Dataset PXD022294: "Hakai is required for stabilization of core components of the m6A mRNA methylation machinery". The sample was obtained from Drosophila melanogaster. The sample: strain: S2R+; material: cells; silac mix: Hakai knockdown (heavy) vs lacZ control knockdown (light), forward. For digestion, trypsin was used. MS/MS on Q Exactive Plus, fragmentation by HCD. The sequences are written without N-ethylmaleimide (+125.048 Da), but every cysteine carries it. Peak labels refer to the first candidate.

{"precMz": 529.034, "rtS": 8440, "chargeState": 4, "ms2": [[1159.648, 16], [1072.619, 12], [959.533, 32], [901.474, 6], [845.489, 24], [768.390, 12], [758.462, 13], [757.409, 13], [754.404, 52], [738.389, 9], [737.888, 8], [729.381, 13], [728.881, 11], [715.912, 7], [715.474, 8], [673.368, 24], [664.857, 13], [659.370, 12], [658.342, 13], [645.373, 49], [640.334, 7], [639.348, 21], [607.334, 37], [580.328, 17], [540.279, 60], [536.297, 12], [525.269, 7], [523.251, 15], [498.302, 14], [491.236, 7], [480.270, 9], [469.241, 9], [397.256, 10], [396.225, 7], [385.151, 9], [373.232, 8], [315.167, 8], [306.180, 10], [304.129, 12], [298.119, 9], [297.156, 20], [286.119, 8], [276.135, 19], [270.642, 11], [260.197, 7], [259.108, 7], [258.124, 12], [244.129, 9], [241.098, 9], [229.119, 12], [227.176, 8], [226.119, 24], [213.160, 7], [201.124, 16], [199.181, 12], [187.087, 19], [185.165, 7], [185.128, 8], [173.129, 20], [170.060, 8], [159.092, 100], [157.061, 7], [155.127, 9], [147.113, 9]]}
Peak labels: 147.113 is y1 +K, 260.197 is y2 +L, 397.256 is y3 +H, 498.302 is y4 +T, 645.373 is y5 +F, 758.462 is y6 +I, 845.489 is y7 +S, 959.533 is y8 +N, 480.270 is y8^2+, 1072.619 is y9 +L, 1159.648 is y10 +S, 580.328 is y10^2+, 673.368 is y11^2+ +W, 737.888 is y12^2+ +E, 244.129 is b2 +DK, 469.241 is b4 +PQ, 540.279 is b5 +A, 270.642 is b5^2+, 639.348 is b6 +V, 768.390 is b7 +E, 664.857 is y11-NH3^2+, 728.881 is y12-H2O^2+, 729.381 is y12-NH3^2+, 226.119 is b2-H2O, 523.251 is b5-NH3, 173.129 is internal-SL-CO, 201.124 is internal-SL, 229.119 is internal-VE, 297.156 is internal-PQA, 315.167 is internal-SLN, 396.225 is internal-PQAV, 525.269 is internal-PQAVE, 159.092 is imm(W), 738.389 is y12^2+ isotope
Candidate sequences: {"DKPQAVEWSLNSIFTHLK": "99%"}
Modified residues: none
Matched intensity: 64%
Bonds covered: 15 of 17
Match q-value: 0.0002
Protein: RE73310p (CG30493;CG30496;l(2)08492, Q7JRC9)
Position in protein: 133-150
Neutral mass: 2112.107 Da
Order taken from the database: D1-K2, P3-Q4